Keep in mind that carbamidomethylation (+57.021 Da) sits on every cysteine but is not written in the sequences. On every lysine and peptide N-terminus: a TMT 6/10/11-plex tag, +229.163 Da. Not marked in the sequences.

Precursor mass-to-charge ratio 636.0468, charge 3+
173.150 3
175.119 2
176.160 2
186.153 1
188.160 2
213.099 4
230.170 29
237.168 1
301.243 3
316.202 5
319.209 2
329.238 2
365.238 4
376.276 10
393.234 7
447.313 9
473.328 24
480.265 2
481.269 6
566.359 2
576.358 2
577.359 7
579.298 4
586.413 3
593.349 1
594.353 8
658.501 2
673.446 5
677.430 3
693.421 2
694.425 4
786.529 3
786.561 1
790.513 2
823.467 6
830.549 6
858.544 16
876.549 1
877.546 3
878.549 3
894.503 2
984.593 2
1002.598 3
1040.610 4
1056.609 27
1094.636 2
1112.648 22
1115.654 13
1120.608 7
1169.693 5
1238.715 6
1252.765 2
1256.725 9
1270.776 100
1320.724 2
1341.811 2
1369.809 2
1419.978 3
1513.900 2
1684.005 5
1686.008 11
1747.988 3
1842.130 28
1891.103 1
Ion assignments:
230.170	cleaved tag
237.168	y2 2+
301.243	a1
329.238	b1
376.276	y1
473.328	y2
586.413	y3
658.501	a2
673.446	y4
786.529	y5
830.549	a4
858.544	b4
984.593	y7-CH4SO
1056.609	b6-CH4SO
1120.608	b6
1169.693	b7-CH4SO
1256.725	b8-CH4SO
1320.724	b8
1369.809	b9-CH4SO
1513.900	y10-CH4SO
Plausible peptides:
1. VKGDM(+15.99)DISLPK, probability 99%
Formula: C76[13C]12H151N16[15N]3O24S
Monoisotopic mass: 1905.1214 Da
Mass error: -1.5 ppm
Intensity explained: 34%
Cleavages seen: 7 of 10
Protein match: Neuroblast differentiation-associated protein AHNAK (AHNAK, Q09666)
Residues: 4607-4617

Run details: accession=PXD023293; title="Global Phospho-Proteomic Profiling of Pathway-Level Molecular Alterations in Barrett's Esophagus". Source organism: Homo sapiens. Sample conditions: material: esophageal biopsy; multiplexed: Barrett's esophagus, paired adjacent normal and non-Barrett's control biopsies. The enzyme used for digestion was trypsin. Measured on Q Exactive HF-X. The software merged each recognised isotope cluster into one peak at charge 1.